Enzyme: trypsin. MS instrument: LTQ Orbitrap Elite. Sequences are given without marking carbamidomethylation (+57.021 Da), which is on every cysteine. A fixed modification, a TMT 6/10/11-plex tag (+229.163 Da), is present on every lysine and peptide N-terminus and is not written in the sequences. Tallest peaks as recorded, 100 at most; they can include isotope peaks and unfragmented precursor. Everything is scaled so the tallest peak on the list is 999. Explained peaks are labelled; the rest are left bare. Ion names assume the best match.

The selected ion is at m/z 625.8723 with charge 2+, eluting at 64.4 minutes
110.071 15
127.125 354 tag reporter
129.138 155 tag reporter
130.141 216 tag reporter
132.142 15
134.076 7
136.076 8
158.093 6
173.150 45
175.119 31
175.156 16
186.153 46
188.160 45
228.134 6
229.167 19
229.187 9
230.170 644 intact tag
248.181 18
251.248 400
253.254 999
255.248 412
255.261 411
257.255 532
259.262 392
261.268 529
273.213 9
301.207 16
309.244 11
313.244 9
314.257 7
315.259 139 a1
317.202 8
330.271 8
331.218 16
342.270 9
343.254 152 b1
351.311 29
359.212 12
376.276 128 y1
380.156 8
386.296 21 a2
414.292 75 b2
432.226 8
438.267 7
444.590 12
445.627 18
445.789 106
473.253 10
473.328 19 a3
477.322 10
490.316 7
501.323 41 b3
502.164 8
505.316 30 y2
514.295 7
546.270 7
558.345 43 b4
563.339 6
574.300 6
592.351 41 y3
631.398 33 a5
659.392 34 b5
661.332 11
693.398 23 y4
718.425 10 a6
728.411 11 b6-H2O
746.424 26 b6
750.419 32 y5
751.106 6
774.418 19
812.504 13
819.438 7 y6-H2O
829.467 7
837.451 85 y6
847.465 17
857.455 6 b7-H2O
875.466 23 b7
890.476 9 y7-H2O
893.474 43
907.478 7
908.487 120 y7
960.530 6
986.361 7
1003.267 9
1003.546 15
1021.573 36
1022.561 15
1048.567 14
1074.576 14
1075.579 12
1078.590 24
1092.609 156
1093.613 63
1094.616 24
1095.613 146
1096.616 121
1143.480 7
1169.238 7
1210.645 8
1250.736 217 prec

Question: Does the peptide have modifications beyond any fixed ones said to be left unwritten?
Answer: The answer is no.

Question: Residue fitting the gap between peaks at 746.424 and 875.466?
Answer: Taking the difference yields 129.042, in agreement with glutamate (E), residue mass 129.043.

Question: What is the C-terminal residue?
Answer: Lysine, symbol K.

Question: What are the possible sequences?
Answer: LASGTSEK
Estimated confidence: confident
Alternatives: none found

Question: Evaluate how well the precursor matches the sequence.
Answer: Calculated m/z 625.8715 implies an error of +1.3 ppm.

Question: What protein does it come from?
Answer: Replication factor C subunit 3/5 (MGAL_10B072832, A0A8B6FGW8), residues 208 to 215.